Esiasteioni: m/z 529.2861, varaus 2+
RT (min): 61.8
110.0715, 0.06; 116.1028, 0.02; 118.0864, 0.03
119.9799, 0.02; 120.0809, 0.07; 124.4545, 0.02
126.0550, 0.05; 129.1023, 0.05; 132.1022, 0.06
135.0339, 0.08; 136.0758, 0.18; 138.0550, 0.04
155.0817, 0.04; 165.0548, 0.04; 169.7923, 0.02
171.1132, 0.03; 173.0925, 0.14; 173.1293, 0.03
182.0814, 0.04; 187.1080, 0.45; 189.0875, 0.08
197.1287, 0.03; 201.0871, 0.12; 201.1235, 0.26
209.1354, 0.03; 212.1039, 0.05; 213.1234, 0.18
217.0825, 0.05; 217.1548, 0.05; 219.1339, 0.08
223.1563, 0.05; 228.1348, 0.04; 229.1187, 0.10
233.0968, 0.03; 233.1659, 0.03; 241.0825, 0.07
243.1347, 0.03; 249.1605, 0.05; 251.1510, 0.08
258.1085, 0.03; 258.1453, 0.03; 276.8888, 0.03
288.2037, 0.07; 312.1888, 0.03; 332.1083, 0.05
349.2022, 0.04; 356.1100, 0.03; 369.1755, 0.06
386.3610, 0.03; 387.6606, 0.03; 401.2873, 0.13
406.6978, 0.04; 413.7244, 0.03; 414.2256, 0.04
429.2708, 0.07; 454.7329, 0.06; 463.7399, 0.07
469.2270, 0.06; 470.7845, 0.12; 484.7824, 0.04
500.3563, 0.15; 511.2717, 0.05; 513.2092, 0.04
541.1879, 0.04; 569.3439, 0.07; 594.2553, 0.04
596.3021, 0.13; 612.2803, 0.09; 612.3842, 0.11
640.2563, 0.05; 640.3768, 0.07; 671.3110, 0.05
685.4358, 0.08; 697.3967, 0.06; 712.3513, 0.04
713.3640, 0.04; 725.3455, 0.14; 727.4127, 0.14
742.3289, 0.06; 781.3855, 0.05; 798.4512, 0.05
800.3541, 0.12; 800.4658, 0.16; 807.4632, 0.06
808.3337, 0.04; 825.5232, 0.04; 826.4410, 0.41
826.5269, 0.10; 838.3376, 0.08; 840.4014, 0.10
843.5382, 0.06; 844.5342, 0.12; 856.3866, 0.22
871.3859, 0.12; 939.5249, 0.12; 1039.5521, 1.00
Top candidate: QEDGQVLRI
How sure: good
Also possible: none found
Formula: C44H76N14O16; Monoisotopic mass: 1056.5564 Da; Error: +1.2 ppm; Explained intensity: 12%; Cleavages seen: 6 of 8; Protein: Hemicentin-2 (HMCN2, Q8NDA2); Protein positions: 1489-1497; Species: Homo sapiens; Measured neutral mass: 1056.558 Da; Residues whose order the peaks leave open: Q1-E2, G4-Q5
Matched peaks: 132.1022 is y1, 241.0825 is b2-17, 258.1085 is b2, 288.2037 is y2, 356.1100 is b3-17, 401.2873 is y3, 454.7329 is b8-18^2, 463.7399 is b8^2, 500.3563 is y4, 541.1879 is b5-17, 640.2563 is b6-17, 685.4358 is y6, 800.4658 is y7

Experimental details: Sample species: Homo sapiens. Experimental condition: material: primary tumor tissue (large intestine); clinical group: mucinous adenocarcinoma; extract: HLA class I peptides (W6/32 immunoprecipitation). Peptides analyzed as is, no protease digest. Instrument: Orbitrap Ascend.